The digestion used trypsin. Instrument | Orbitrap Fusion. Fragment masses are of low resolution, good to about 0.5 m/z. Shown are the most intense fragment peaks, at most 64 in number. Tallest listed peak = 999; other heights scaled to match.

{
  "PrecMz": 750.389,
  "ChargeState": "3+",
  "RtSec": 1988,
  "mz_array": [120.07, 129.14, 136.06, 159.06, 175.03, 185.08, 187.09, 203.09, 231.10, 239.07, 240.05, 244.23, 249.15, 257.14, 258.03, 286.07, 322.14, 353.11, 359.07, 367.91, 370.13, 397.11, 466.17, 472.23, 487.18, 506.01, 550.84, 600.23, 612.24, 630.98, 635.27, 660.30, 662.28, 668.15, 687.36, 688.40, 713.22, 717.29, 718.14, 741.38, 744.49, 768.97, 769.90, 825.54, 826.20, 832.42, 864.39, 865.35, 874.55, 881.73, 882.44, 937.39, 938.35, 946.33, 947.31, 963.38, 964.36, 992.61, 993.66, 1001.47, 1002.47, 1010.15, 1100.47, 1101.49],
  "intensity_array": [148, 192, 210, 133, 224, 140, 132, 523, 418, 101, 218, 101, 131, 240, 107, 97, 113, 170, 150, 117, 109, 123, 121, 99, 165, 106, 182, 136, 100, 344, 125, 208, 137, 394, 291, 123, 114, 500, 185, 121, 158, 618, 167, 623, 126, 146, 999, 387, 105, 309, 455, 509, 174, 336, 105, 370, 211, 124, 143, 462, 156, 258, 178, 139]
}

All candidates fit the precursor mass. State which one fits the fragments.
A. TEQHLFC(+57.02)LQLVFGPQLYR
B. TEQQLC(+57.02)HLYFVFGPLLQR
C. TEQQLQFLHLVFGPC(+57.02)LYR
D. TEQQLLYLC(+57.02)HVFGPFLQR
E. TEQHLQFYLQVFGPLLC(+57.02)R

(D)

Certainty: almost certain
Peak assignments: Imm-F (120.07), Imm-Y (136.06), y1 (175.03), a2 (203.09), b2 (231.10), y2-NH3 (286.07), b3 (359.07), b4 (487.18), y9^2 or y13^3 (550.84), b5 (600.23), y10^2 (630.98), y5 (660.30), y11^2 (687.36), b6 (713.22), y6 (717.29), y6 iso1 (718.14), precursor-H2O^3 (744.49), y12^2 (768.97), y13^2 (825.54), y7 (864.39), y7 iso1 (865.35), y14^2 (882.44), y15^2 (946.33), y8 (963.38), y8 iso1 (964.36), y16^2 (1010.15), y9 (1100.47), y9 iso1 (1101.49)